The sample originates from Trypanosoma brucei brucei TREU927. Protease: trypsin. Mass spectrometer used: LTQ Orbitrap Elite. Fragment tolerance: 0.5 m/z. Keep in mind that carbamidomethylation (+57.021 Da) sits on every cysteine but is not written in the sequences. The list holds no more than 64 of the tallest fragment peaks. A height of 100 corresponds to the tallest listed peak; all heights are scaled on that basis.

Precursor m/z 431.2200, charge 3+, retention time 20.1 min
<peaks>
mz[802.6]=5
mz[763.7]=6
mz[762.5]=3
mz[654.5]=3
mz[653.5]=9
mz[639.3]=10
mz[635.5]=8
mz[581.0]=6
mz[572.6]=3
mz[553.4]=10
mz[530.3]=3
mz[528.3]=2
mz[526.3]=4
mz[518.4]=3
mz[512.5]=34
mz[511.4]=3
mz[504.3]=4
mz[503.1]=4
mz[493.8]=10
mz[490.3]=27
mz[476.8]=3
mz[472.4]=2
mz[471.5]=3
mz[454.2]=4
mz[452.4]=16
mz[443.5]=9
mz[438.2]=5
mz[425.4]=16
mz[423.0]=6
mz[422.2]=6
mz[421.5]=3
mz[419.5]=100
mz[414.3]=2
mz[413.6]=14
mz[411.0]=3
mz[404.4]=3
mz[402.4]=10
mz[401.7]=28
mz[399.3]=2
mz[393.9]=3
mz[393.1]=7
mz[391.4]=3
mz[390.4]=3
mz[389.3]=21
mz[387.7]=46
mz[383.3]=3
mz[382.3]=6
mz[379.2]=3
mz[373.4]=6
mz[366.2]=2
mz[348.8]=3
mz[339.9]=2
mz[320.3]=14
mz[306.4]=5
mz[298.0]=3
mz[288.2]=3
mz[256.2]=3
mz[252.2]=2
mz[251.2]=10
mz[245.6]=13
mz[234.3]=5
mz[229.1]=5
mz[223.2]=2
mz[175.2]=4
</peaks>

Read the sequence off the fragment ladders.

The neutral mass calculated from the precursor m/z 431.2200 and charge 3+ is 1290.638 Da.

From the C-terminus, the y series, with water plus one proton (19.018) as its origin:
y1 175.2: +156.2 = R
y2 288.2: +113.0 = L/I
y3 389.3: +101.1 = T
y4 490.3: +101.0 = T
y5 653.5: +163.2 = Y
Gap between the last y ion and the whole peptide (MH+): 638.1 = unidentified residues

b ladder as read from the N-terminus, with a proton (1.007) as the base:
b2 251.2: +250.2 = a gap that may be H + L/I, or S + Y (this step gives no order)
b4 511.4: +260.2 = a gap that may be E + M, or F + L/I, or L/I + M(+15.99), or P + Y (this step gives no order)
b5 639.3: +127.9 = K/Q

Partial sequence: [gap 250.2][gap 260.2](K/Q)YTTLR. Mass does not tell L from I, so L stands for either.

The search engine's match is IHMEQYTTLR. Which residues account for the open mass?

The gap of 250.2 is IH, calculated 250.143.
The gap of 260.2 is ME, calculated 260.083.
Peptide mass: 1290.639 Da (calculated).

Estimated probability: 99%
Peak identities: 387.7 = y9-H2O^3, 512.5 = y8-H2O^2, 401.7 = b6^2, 490.3 = y4, 389.3 = y3, 425.4 = precursor-H2O^3, 452.4 = b7^2, 320.3 = b5^2, 245.6 = y4^2, 493.8 = b8-H2O^2, 251.2 = b2, 639.3 = b5, 653.5 = y5, 443.5 = b7-H2O^2, 175.2 = y1, 511.4 = b4, 288.2 = y2, 654.5 = y5 M+1, 390.4 = y3 M+1, 223.2 = a2